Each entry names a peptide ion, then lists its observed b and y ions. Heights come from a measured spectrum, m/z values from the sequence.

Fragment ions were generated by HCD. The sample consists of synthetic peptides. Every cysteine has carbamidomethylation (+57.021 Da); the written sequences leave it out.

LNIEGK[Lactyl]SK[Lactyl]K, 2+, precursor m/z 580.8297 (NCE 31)
147.113; 89 "y1"
228.134; 100 "b2"
341.218; 11 "b3"
347.229; 11 "y2"
407.719; 2 "b7²⁺"
434.261; 23 "y3"
470.261; 8 "b4"
524.288; 9 "y8²⁺"
527.282; 1 "b5"
634.377; 12 "y4"
691.398; 71 "y5"
820.441; 49 "y6"
933.525; 36 "y7"
1014.547; 1 "b8"

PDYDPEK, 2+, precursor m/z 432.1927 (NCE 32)
147.113; 64 "y1"
213.087; 42 "b2"
276.155; 37 "y2"
326.153; 1 "y5²⁺"
376.150; 5 "b3"
491.177; 7 "b4"
588.230; 18 "b5"
651.298; 40 "y5"
717.273; 10 "b6"
766.325; 100 "y6"

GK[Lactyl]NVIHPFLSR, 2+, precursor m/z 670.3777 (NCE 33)
175.119; 16 "y1"
258.145; 46 "b2"
262.151; 6 "y2"
310.182; 1 "y5²⁺"
372.188; 51 "b3"
375.235; 4 "y3"
378.711; 8 "y6²⁺"
435.253; 1 "y7²⁺"
471.256; 34 "b4"
484.787; 2 "y8²⁺"
522.303; 7 "y4"
541.809; 7 "y9²⁺"
584.340; 4 "b5"
619.356; 100 "y5"
641.867; 3 "y10²⁺"
721.399; 14 "b6"
756.415; 78 "y6"
818.452; 4 "b7"
869.499; 59 "y7"
965.520; 1 "b8"
968.568; 16 "y8"
1082.611; 39 "y9"

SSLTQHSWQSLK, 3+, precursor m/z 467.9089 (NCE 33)
147.113; 66 "y1"
175.071; 47 "b2"
260.197; 25 "y2"
347.229; 44 "y3"
443.233; 76 "y7²⁺"
475.287; 15 "y4"
507.262; 4 "y8²⁺"
557.786; 74 "y9²⁺"
614.328; 29 "y10²⁺"
654.321; 8 "b6"
657.844; 18 "y11²⁺"
661.367; 38 "y5"
748.399; 84 "y6"
885.458; 100 "y7"
1013.516; 9 "y8"
1114.564; 8 "y9"

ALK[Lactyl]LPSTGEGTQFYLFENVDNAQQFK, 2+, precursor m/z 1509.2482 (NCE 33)
147.113; 7 "y1"
185.128; 10 "b2"
385.245; 100 "b3"
422.240; 6 "y3"
498.329; 6 "b4"
621.336; 9 "y5"
735.378; 16 "y6"
850.405; 21 "y7"
949.474; 8 "y8"
1063.517; 13 "y9"
1192.559; 11 "y10"
1339.628; 14 "y11"
1452.712; 10 "y12"

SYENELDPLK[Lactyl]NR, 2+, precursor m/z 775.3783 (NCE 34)
175.119; 12 "y1"
251.103; 14 "b2"
289.162; 8 "y2"
380.145; 4 "b3"
489.278; 7 "y3"
494.188; 2 "b4"
602.362; 2 "y4"
623.231; 6 "b5"
699.415; 100 "y5"
814.442; 23 "y6"
927.526; 19 "y7"
1056.568; 10 "y8"
1170.611; 14 "y9"
1299.654; 7 "y10"

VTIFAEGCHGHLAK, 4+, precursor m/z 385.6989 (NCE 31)
147.113; 64 "y1"
201.123; 60 "b2"
218.150; 38 "y2"
263.161; 11 "y5²⁺"
314.207; 11 "b3"
331.234; 15 "y3"
331.690; 15 "y6²⁺"
360.507; 1 "y10³⁺"
409.529; 11 "y11³⁺"
411.706; 4 "y7²⁺"
440.216; 67 "y8²⁺"
461.276; 3 "b4"
468.293; 10 "y4"
504.738; 33 "y9²⁺"
525.314; 14 "y5"
532.313; 7 "b5"
540.256; 100 "y10²⁺"
605.277; 17 "b11²⁺"
613.790; 87 "y11²⁺"
662.373; 22 "y6"
670.332; 1 "y12²⁺"
822.404; 6 "y7"
879.425; 11 "y8"
1008.468; 8 "y9"
1079.505; 4 "y10"

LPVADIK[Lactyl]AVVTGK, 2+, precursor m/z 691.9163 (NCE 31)
147.113; 15 "y1"
204.134; 38 "y2"
211.144; 93 "b2"
305.182; 74 "y3"
310.213; 22 "b3"
381.250; 23 "b4"
404.250; 35 "y4"
440.761; 1 "b8²⁺"
444.282; 3 "y8²⁺"
496.277; 34 "b5"
503.319; 26 "y5"
537.314; 10 "y10²⁺"
574.356; 47 "y6"
590.353; 5 "b11²⁺"
609.361; 6 "b6"
635.374; 74 "y12²⁺"
774.472; 46 "y7"
880.514; 10 "b8"
887.556; 25 "y8"
979.582; 5 "b9"
1002.583; 45 "y9"
1073.620; 100 "y10"
1078.651; 1 "b10"
1172.688; 44 "y11"
1269.741; 10 "y12"

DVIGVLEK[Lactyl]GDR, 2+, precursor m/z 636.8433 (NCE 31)
175.119; 22 "y1"
215.103; 70 "b2"
290.146; 5 "y2"
328.187; 11 "b3"
347.167; 20 "y3"
385.208; 27 "b4"
395.209; 9 "y6²⁺"
444.743; 10 "y7²⁺"
484.277; 7 "b5"
529.796; 1 "y9²⁺"
547.283; 14 "y4"
597.361; 1 "b6"
676.326; 38 "y5"
726.403; 1 "b7"
789.410; 68 "y6"
888.479; 23 "y7"
945.500; 100 "y8"
1058.584; 17 "y9"